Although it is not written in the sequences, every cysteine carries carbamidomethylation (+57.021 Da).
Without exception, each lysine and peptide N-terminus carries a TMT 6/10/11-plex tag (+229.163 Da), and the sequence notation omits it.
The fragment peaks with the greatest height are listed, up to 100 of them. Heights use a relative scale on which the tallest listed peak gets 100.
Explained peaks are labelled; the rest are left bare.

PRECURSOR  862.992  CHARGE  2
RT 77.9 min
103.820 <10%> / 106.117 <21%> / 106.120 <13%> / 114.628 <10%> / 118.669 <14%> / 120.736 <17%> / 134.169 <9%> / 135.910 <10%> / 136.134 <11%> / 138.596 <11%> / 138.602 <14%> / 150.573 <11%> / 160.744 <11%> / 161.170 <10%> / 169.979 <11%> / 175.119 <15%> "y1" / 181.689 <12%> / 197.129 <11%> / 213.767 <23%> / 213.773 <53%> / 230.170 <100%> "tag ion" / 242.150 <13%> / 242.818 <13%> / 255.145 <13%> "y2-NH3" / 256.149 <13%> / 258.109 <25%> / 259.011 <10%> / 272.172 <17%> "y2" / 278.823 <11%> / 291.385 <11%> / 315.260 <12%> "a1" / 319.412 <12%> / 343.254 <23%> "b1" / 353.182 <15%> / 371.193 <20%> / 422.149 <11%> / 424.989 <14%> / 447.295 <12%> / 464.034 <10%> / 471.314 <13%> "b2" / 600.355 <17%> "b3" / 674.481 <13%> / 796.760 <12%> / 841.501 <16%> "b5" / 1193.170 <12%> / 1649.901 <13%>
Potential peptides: {"LQEIQLQEEIPR": "secure"}
Monoisotopic mass: 1723.9671 Da | Explained intensity: 30% | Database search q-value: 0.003 | Species: Drosophila melanogaster | Observed mass: 1723.969 Da

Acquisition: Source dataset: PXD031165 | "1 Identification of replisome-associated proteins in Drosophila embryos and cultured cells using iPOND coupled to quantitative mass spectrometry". Sample: Drosophila melanogaster. Sample details: material: whole embryos; time: 3-5 h after egg laying (post-MZT); extract: iPOND streptavidin pull-down of EdU-labelled nascent chromatin; multiplexed conditions: EdU pulse and thymidine chase replicates. Enzyme: trypsin. Fragmented by HCD.